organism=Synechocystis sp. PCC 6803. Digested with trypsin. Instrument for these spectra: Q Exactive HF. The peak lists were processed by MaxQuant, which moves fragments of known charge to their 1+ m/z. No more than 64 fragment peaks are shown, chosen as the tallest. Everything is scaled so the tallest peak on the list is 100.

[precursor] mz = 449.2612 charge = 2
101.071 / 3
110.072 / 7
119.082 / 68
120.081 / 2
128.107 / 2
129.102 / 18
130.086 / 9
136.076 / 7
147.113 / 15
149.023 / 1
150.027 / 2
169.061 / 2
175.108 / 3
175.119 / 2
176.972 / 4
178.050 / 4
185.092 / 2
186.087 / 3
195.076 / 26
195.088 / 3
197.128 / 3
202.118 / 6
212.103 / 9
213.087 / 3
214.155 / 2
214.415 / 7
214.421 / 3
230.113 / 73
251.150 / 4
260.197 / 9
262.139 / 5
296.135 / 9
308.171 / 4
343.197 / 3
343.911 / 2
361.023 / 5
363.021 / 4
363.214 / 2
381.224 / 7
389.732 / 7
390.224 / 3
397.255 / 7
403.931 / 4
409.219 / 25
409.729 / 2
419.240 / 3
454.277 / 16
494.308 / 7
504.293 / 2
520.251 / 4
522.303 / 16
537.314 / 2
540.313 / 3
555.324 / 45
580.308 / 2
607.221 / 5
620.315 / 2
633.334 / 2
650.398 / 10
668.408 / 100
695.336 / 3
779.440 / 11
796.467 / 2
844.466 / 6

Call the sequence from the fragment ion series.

Precursor (2+) at m/z 449.2612: neutral mass 896.508 Da.

y ions, from the C-terminus, starting at water plus a proton (19.018):
y1 147.113: +128.095 = K
y2 260.197: +113.084 = L/I
y3 397.255: +137.058 = H
y4 454.277: +57.022 = G
y5 555.324: +101.047 = T
y6 668.408: +113.084 = L/I
y7 796.467: +128.059 = Q
MH+ - last y ion: 101.05 = T

The b series goes from the N-terminus, and its starting value is a proton (1.007):
b2 230.113: +229.106 = tentatively Q + T, order unknown
b3 343.197: +113.084 = L/I

The sequence assigned to this spectrum is TQLTGHLK, and its computed mass is 896.508 Da. Telling L from I takes more than these masses.

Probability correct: 99%
Identified fragments: 101.071 [immonium Q], 110.072 [immonium H], 129.102 [y(1)-18], 130.086 [y(1)-17], 147.113 [y(1)], 195.088 [int(GH)], 202.118 [a(2)], 212.103 [b(2)-18], 213.087 [b(2)-17], 230.113 [b(2)], 251.150 [int(HL)], 260.197 [y(2)], 296.135 [int(TGH)], 308.171 [int(GHL)], 343.197 [b(3)], 389.732 [y(7)-18^2], 390.224 [y(7)-17^2], 397.255 [y(3)], 409.219 [int(LTGH)], 454.277 [y(4)], 537.314 [y(5)-18], 555.324 [y(5)], 620.315 [b(6)-18], 650.398 [y(6)-18], 668.408 [y(6)], 779.440 [y(7)-17], 796.467 [y(7)]